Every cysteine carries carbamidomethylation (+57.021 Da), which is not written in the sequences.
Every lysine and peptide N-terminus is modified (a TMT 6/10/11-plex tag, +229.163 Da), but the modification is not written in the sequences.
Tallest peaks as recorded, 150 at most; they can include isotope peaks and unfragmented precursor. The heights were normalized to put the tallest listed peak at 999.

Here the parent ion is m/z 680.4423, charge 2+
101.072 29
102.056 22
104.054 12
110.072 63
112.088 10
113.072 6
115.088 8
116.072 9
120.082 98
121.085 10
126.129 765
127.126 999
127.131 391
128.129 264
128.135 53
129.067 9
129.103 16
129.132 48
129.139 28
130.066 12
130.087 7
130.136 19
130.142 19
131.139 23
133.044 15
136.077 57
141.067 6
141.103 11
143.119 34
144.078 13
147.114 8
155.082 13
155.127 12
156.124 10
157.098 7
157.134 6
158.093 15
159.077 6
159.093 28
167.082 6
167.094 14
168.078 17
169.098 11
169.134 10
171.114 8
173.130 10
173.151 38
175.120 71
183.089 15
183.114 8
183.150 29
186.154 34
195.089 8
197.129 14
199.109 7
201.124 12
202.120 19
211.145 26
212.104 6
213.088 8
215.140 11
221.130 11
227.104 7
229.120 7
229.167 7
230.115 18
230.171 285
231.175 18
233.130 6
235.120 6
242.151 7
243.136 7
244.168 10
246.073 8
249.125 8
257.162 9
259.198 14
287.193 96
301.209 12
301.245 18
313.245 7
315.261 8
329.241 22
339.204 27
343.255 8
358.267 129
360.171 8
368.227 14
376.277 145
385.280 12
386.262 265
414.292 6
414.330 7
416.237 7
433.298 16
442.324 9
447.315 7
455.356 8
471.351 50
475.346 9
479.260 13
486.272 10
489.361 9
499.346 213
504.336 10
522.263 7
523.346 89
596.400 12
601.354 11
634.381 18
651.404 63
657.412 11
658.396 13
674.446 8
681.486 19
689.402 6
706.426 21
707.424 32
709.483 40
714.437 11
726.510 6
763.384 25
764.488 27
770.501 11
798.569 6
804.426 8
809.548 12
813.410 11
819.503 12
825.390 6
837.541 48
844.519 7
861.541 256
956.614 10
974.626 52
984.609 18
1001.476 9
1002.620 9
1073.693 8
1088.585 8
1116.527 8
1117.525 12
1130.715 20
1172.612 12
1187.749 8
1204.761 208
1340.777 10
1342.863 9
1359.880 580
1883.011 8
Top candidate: GVLPLQFK [secure]
Modifications: only the fixed ones; Formula: C60[13C]8H112N12[15N]2O14; Monoisotopic mass: 1358.8692 Da; Error: +0.7 ppm; Intensity explained: 77%; Backbone bonds with an ion: 7 of 7; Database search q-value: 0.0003; Species: Cupriavidus necator; Cleavage: one end was not made by the enzyme; Residues whose order the peaks leave open: none
Peak labels: 101.072 is immonium Q | 120.082 is immonium F | 121.085 is immonium F iso1 | 126.129 is reporter ion | 127.126 is reporter ion | 127.131 is reporter ion | 128.129 is reporter ion | 128.135 is reporter ion | 129.132 is reporter ion | 129.139 is reporter ion | 130.136 is reporter ion | 130.142 is reporter ion | 131.139 is reporter ion | 183.150 is internal LP-CO | 211.145 is internal LP | 230.171 is intact tag | 231.175 is intact tag iso1 | 242.151 is internal LQ | 259.198 is a1 | 287.193 is b1 | 339.204 is internal PLQ | 358.267 is a2 | 376.277 is y1 | 386.262 is b2 | 471.351 is a3 | 486.272 is internal PLQF | 499.346 is b3 | 523.346 is y2 | 596.400 is b4 | 634.381 is y3-NH3 | 651.404 is y3 | 681.486 is a5 | 709.483 is b5 | 764.488 is y4 | 809.548 is a6 | 837.541 is b6 | 844.519 is y5-NH3 | 861.541 is y5 | 956.614 is a7 | 974.626 is y6 | 984.609 is b7 | 1073.693 is y7 | 1359.880 is prec

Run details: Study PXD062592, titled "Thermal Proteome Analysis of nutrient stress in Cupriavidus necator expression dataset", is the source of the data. Organism: Cupriavidus necator H16. Experimental condition: strain: H16; material: cells. enzyme=trypsin. Spectra from Q Exactive. These are deconvoluted peaks, so an ion of higher charge, the precursor included, can appear at its 1+ m/z.